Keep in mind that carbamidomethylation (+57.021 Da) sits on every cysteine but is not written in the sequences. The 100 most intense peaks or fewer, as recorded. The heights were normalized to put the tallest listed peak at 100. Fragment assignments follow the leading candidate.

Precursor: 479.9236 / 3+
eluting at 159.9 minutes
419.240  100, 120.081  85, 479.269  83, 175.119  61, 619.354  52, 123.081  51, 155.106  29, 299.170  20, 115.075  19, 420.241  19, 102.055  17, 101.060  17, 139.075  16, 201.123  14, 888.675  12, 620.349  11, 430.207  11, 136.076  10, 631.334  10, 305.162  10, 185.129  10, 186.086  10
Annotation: immonium E at 102.06; immonium F at 120.08; y1 at 175.12; b2 at 185.13; int AN at 186.09; int LS at 201.12; b3 at 299.17; y2-NH3 at 305.16; y3 at 419.24; y3 13C at 420.24; b4 at 430.21; y5 at 619.35
Proposed sequence: IANMFELSLPFR - 99%
Formula: C67H104N16O17S | Monoisotopic mass: 1436.7486 Da | Error: +0.3 ppm | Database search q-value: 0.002 | Organism: Mus musculus | Neutral mass: 1436.749 Da | Residues whose order the peaks leave open: I1-A2, F5-L7, S8-L9, P10-F11

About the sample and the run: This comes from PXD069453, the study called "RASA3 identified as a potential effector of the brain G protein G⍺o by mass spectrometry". Source species: Mus musculus. Recorded for this sample: material: whole brain lysate immunoprecipitate; treatment: control IgG IP; extract: gel plug in-gel tryptic digest. The peptides result from digestion with trypsin. Mass spectrometer: Q Exactive Plus.